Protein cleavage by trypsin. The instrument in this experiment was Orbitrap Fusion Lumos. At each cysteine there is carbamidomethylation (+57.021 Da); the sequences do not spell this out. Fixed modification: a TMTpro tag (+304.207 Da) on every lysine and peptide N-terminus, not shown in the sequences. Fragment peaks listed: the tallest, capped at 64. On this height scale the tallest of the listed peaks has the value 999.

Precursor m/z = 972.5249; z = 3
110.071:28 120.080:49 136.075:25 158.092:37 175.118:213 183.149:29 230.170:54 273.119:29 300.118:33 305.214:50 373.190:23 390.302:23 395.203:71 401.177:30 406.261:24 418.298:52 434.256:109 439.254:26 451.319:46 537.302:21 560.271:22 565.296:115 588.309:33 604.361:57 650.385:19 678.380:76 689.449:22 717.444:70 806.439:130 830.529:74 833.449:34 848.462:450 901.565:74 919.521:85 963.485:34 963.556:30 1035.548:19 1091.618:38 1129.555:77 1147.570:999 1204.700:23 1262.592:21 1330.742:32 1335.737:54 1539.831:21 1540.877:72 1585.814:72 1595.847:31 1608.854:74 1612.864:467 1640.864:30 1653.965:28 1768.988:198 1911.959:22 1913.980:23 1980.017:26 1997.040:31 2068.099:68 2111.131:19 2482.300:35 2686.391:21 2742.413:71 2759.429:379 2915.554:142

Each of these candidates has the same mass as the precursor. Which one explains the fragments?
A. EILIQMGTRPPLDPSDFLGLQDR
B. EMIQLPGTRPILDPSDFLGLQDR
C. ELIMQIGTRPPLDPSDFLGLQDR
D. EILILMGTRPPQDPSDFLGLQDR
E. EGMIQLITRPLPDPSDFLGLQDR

The answer is EMIQLPGTRPILDPSDFLGLQDR, option B.

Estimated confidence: confident
Explained peaks:
175.118: y1
588.309: y5
848.462: y7
963.485: y8
1147.570: y10
1262.592: y11
1585.814: y14
1997.040: y18
2482.300: y22
434.256: b1
565.296: b2
678.380: b3
806.439: b4
919.521: b5
1330.742: b9
1540.877: b11
1653.965: b12
1768.988: b13
2068.099: b16
158.092: y1-NH3
273.119: y2-NH3
401.177: y3-NH3
1129.555: y10-H2O
1980.017: y18-NH3
406.261: a1
537.302: a2
650.385: a3
2915.554: precursor
300.118: internal-DPS
373.190: internal-MIQ
439.254: internal-PILD
560.271: internal-PSDFL
120.080: imm F
305.214: whole tag